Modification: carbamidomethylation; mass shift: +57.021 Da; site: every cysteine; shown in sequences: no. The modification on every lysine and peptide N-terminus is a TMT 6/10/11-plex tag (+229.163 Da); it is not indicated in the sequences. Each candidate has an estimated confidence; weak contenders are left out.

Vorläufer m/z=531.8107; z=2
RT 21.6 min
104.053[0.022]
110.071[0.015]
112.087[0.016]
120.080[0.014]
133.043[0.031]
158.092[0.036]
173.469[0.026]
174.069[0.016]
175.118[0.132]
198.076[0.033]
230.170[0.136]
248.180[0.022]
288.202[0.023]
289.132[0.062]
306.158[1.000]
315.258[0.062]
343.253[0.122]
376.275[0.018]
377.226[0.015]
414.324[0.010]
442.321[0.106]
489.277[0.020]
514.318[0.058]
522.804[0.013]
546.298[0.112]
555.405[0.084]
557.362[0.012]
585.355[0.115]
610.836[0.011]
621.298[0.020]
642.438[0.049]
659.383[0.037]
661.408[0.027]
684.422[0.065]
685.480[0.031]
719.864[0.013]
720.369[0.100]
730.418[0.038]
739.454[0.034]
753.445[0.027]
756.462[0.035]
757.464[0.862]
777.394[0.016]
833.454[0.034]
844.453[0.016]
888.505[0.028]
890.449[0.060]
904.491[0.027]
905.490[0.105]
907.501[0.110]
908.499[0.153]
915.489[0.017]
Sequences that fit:
1) IVLSDMR, almost certain, 99%
Mods: only the fixed ones
Elemental formula: C43[13C]4H84N11[15N]O13S
Theoretical neutral mass: 1061.6106 Da
Bonds covered: 6 of 6
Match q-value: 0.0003
Stretches of unproven order: none
Annotated peaks: 104.053 imm M, 112.087 imm R-NH3, 158.092 y(1)-NH3, 175.118 y(1), 230.170 whole tag, 289.132 y(2)-NH3, 306.158 y(2), 315.258 a(1), 343.253 b(1), 414.324 a(2), 442.321 b(2), 522.804 parent-H2O²⁺, 555.405 b(3), 621.298 y(5), 642.438 b(4), 720.369 y(6), 739.454 b(5)-H2O, 757.464 b(5), 888.505 b(6)

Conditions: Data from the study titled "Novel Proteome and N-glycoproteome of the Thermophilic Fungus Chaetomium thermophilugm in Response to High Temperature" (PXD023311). Material from Thermochaetoides thermophila was analysed. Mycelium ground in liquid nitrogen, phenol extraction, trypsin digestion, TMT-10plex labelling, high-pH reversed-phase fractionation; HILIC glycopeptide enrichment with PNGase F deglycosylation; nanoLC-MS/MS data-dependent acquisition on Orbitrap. Proteins were subjected to digestion with trypsin. Mass spectrometer: Q Exactive Plus. Fragmentation method: HCD.